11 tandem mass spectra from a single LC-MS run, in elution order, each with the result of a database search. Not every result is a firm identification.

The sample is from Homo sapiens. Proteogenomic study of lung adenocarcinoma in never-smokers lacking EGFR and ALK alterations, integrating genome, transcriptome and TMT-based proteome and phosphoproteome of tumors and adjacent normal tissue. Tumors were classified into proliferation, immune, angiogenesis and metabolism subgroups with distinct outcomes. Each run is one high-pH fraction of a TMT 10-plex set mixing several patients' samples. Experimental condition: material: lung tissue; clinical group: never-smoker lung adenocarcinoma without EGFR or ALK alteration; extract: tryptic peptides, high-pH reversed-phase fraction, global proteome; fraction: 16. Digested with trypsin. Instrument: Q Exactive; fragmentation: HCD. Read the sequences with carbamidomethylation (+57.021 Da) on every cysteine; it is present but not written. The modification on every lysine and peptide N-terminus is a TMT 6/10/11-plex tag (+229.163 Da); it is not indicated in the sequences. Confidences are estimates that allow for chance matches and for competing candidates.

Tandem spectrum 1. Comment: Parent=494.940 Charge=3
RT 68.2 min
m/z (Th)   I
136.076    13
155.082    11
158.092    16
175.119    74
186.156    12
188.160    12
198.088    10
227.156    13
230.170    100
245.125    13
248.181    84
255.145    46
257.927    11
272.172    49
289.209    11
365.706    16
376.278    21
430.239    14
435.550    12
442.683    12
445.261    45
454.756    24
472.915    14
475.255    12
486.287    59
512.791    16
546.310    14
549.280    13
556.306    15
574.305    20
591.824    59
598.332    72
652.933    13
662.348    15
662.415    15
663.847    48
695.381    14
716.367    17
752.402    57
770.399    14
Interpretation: SGAERGPPASAPR selected as M+1, almost certain, 99%
Identified fragments:
ion	m/z
internal GP	155.08
y1-NH3+	158.09
y1+	175.12
tag ion	230.17
y2-NH3+	255.15
y2+	272.17
a1+	289.21
b5++	365.71
y4+	430.24
b3+	445.26
y9++	454.76
a4+	546.31
b4+	574.31
y6+	598.33
y7+	695.38
y8+	752.40
b6-NH3+	770.40

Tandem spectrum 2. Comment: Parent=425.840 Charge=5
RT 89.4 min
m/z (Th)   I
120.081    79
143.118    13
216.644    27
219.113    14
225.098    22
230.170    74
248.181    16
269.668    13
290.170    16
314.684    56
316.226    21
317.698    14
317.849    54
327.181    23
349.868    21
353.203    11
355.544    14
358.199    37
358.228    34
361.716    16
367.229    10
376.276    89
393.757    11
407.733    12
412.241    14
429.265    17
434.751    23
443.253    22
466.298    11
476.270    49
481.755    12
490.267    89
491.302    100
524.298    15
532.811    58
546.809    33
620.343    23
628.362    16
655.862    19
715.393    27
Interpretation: QAHREQLFAVSHDK selected as M+1, almost certain, 99%
Identified fragments:
ion	m/z
immonium F	120.08
internal FA	219.11
internal SH	225.10
tag ion	230.17
y3++	314.68
b6+++	327.18
b4-NH3++	353.20
y4++	358.20
b1+	358.23
b4++	361.72
y1+	376.28
y5++	407.73
b2-NH3+	412.24
b2+	429.27
y6++	443.25
b6-NH3++	481.76
b6++	490.27
y2+	491.30
b7++	546.81
b8++	620.34
y3+	628.36
b9++	655.86
y4+	715.39

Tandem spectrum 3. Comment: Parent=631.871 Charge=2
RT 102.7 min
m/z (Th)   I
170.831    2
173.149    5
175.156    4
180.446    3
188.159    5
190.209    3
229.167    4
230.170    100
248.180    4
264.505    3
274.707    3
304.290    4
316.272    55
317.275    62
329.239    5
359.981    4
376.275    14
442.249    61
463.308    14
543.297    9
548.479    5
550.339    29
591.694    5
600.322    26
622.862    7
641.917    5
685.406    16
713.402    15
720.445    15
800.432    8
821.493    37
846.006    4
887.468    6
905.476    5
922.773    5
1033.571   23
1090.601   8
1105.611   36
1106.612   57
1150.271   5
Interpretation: PDTGISSK, almost certain, 99%
Identified fragments:
ion	m/z
tag ion	230.17
y1+	376.28
b2+	442.25
y2+	463.31
b3+	543.30
y3+	550.34
b4+	600.32
p-H2O++	622.86
a5+	685.41
b5+	713.40
y5+	720.45
b6+	800.43
y6+	821.49
b7+	887.47

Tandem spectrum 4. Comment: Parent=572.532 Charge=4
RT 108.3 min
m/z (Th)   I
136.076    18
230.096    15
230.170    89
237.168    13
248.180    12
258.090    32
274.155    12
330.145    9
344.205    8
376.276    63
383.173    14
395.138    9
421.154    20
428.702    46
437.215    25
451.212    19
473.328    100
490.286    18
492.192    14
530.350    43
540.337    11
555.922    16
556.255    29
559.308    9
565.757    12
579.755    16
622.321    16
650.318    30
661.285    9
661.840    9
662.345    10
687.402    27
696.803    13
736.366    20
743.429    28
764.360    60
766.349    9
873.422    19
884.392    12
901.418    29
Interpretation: PYCNHPCYAAM(+15.99)FGPK, highly likely, 90%
Identified fragments:
ion	m/z
immonium Y	136.08
internal PC-CO	230.10
tag ion	230.17
y2++	237.17
internal PC	258.09
y1+	376.28
internal CYA	395.14
internal PCY	421.15
b5++	451.21
y2+	473.33
b2+	490.29
internal PCYA	492.19
y3+	530.35
b7++	579.76
a3+	622.32
b3+	650.32
b8++	661.29
b9++	696.80
a4+	736.37
b4+	764.36
a5+	873.42
b5-NH3+	884.39
b5+	901.42

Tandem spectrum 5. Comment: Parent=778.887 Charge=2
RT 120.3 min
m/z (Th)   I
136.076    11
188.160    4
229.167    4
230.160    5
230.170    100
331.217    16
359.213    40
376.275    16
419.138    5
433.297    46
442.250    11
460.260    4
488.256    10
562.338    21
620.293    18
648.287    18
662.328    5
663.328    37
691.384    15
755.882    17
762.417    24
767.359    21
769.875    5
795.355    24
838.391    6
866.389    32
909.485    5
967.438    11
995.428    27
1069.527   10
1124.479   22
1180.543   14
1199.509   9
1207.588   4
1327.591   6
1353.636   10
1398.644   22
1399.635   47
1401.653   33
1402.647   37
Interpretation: ET(+27.99)CFAEEGK, highly likely, 90%
Identified fragments:
ion	m/z
tag ion	230.17
a1+	331.22
b1+	359.21
y1+	376.28
y2+	433.30
a2+	460.26
b2+	488.26
y3+	562.34
a3+	620.29
b3+	648.29
y4+	691.38
y5+	762.42
a4+	767.36
p-H2O++	769.88
b4+	795.36
a5+	838.39
b5+	866.39
y6+	909.49
a6+	967.44
b6+	995.43
y7+	1069.53
b7+	1124.48
y8-H2O+	1180.54

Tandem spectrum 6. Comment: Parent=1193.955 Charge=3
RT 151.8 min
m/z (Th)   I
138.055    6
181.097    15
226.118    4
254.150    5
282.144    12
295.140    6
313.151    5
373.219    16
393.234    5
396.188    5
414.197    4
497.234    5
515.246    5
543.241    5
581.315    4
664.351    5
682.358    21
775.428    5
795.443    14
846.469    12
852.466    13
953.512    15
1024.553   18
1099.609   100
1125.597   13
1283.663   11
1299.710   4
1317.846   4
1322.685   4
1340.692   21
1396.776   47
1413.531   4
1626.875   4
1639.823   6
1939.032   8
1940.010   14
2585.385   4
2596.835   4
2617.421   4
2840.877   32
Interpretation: YTSTLGTATTGGPTTPAGSTEPTVPGVATSTLPTR selected as M+2, almost certain, 99%
Identified fragments:
ion	m/z
internal PAG	226.12
internal VPG	254.15
internal TGGP	313.15
y3+	373.22
b1+	393.23
internal PAGST	414.20
internal PAGSTE	543.24
b3+	581.32
b4-H2O+	664.35
b4+	682.36
y7+	775.43
b5+	795.44
y8+	846.47
b6+	852.47
b7+	953.51
b8+	1024.55
y11+	1099.61
b9+	1125.60
b11+	1283.66
y13+	1299.71
b12-H2O+	1322.69
b12+	1340.69
y14+	1396.78
y16+	1626.88
b15+	1639.82
y20+	1939.03

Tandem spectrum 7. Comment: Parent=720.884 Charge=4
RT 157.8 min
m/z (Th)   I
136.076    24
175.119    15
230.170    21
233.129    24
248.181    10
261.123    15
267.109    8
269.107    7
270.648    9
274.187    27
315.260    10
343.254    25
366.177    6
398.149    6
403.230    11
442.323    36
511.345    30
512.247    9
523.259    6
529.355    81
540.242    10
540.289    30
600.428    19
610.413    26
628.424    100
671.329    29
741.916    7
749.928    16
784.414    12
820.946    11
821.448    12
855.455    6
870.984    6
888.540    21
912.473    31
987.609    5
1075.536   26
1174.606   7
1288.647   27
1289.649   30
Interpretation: LVSVPYVGGNM(+15.99)EVNVYGAIMHEVR selected as M+2, highly likely, 85%
Identified fragments:
ion	m/z
immonium Y	136.08
y1+	175.12
tag ion	230.17
internal PY-CO	233.13
internal PY	261.12
internal HE	267.11
internal MH	269.11
y4++	270.65
y2+	274.19
a1+	315.26
b1+	343.25
internal HEV	366.18
internal MHE	398.15
y3+	403.23
b2+	442.32
b3-H2O+	511.35
y4-NH3+	523.26
b3+	529.36
y4+	540.29
a4+	600.43
b4-H2O+	610.41
b4+	628.42
y5+	671.33
y6+	784.41
y7+	855.46
b6+	888.54
y8+	912.47
b7+	987.61
y9+	1075.54
y10+	1174.61
y11+	1288.65
y11+ M+1	1289.65

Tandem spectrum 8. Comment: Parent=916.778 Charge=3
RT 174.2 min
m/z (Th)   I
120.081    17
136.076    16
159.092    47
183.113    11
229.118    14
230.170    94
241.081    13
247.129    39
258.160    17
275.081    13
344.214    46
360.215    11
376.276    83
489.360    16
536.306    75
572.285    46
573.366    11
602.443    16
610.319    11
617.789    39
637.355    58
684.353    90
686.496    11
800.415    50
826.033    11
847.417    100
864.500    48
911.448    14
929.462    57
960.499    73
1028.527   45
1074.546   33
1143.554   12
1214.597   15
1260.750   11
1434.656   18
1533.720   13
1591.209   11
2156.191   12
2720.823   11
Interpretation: NPQDYINCAEVWVEYTCK selected as M+1, almost certain, 99%
Identified fragments:
ion	m/z
immonium Y	136.08
immonium W	159.09
internal EV	229.12
tag ion	230.17
internal NC	275.08
b1+	344.21
y1+	376.28
y2+	536.31
y3+	637.36
b4+	684.35
y4+	800.42
b5+	847.42
y5-H2O+	911.45
y5+	929.46
b6+	960.50
y6+	1028.53
b7+	1074.55
y7+	1214.60
b10+	1434.66
b11+	1533.72

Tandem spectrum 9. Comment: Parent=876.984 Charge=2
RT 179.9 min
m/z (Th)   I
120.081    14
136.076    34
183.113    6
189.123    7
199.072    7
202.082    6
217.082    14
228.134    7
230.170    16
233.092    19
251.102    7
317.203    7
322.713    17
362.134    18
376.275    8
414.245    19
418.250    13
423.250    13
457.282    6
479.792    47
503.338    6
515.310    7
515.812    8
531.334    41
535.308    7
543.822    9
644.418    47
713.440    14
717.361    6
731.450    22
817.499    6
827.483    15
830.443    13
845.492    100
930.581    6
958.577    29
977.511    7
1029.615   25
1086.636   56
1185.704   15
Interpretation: STLLSNLAGVYSEVA, almost certain, 99%
Identified fragments:
ion	m/z
immonium Y	136.08
y2+	189.12
internal SE-H2O	199.07
internal SN	202.08
internal SE	217.08
internal NL	228.13
tag ion	230.17
internal YS-H2O	233.09
internal YS	251.10
b1+	317.20
b2+	418.25
a3+	503.34
b3+	531.33
b4+	644.42
b5-H2O+	713.44
b5+	731.45
a6+	817.50
b6-H2O+	827.48
b6+	845.49
a7+	930.58
b7+	958.58
b8+	1029.62
b9+	1086.64
b10+	1185.70

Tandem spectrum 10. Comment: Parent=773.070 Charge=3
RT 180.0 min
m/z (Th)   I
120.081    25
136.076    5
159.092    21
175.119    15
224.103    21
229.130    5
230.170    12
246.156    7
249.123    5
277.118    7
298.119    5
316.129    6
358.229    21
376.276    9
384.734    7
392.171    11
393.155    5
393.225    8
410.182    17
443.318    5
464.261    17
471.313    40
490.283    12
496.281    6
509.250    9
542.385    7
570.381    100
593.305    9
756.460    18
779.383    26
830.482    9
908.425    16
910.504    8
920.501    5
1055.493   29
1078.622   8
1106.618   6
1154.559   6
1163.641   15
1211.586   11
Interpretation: QIVWN(-17.03)GPVGVFEWEAFAR, more likely than not, 70%
Identified fragments:
ion	m/z
immonium F	120.08
immonium W	159.09
y1+	175.12
y2-NH3+	229.13
tag ion	230.17
y2+	246.16
internal FE-CO	249.12
internal FE	277.12
internal EW-H2O	298.12
internal EW	316.13
b1+	358.23
y3+	393.23
a2+	443.32
y4+	464.26
b2+	471.31
a3+	542.39
b3+	570.38
y5+	593.31
b4+	756.46
y6+	779.38
y7+	908.43
b6+	910.50
y8+	1055.49
a8+	1078.62
b8+	1106.62
y9+	1154.56
b9+	1163.64
y10+	1211.59

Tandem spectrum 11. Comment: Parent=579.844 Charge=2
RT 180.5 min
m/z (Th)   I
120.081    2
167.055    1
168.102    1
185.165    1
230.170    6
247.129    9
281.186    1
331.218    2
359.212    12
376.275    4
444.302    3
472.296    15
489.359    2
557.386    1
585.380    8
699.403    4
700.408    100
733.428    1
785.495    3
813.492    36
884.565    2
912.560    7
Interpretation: EIIDLVLD, almost certain, 99%
Identified fragments:
ion	m/z
tag ion	230.17
y2+	247.13
a1+	331.22
b1+	359.21
a2+	444.30
b2+	472.30
a3+	557.39
b3+	585.38
b4+	700.41
a5+	785.50
b5+	813.49
a6+	884.57
b6+	912.56